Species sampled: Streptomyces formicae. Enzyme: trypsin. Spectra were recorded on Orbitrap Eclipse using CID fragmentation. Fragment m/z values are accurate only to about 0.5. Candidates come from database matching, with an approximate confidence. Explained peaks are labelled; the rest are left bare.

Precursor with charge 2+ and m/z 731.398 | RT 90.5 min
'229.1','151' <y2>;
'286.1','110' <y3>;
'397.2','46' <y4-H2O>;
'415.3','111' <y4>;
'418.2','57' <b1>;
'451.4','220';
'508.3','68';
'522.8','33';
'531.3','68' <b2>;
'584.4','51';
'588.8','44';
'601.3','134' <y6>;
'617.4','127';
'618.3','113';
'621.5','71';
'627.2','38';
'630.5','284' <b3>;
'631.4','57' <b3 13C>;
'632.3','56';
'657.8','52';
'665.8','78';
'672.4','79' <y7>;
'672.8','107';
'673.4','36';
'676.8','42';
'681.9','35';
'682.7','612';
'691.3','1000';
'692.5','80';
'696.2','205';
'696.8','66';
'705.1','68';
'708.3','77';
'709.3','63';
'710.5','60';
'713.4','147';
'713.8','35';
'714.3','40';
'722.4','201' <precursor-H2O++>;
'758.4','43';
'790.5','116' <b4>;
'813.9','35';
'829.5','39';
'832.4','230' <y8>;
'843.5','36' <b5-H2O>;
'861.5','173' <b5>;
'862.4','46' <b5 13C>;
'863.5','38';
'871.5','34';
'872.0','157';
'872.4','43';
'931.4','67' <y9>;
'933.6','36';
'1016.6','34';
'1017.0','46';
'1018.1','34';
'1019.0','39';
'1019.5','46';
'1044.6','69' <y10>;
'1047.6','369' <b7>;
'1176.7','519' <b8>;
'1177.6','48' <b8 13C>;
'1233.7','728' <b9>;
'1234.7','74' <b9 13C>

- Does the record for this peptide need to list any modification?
  Yes, the peptide has a TMTpro tag on the N-terminus and carbamidomethylation on C4.

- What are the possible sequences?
  (tmtpro)-LLVC(cam)AGEEGPL
Confidence: 0.99
Other candidates: -